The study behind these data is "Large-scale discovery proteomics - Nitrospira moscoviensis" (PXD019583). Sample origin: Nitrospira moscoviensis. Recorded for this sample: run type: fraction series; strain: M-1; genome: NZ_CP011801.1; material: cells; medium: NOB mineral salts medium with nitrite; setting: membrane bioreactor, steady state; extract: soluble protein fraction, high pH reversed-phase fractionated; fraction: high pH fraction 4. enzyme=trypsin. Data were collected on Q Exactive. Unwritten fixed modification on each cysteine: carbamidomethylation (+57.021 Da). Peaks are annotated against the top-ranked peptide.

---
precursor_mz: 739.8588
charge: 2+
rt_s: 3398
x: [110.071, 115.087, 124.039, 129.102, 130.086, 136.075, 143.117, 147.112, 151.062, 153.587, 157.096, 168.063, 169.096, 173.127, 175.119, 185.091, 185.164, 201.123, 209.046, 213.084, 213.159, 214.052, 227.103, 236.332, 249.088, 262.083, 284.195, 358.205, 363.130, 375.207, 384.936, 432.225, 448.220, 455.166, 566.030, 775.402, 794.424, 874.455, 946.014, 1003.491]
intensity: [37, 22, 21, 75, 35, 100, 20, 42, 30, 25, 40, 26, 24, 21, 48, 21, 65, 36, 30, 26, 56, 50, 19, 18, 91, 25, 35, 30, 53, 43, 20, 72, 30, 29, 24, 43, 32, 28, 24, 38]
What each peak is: 147.112 [y1]; 375.207 [y3]; 432.225 [y4]; 775.402 [y7]; 874.455 [y8]; 249.088 [b2]; 363.130 [b3]; 129.102 [y1-H2O]; 130.086 [y1-NH3]; 185.091 [b2-CH4SO]
Call: TM[Oxidation]NLEVTELGPMK
Posterior probability: 0.99
Molecular formula: C62H107N15O22S2
Calculated mass: 1477.7157 Da
Precursor error: -8.5 ppm
Explained intensity: 33%
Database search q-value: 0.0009
Protein: Trigger factor (tig, A0A0K2G6S9)
Position in protein: 2-14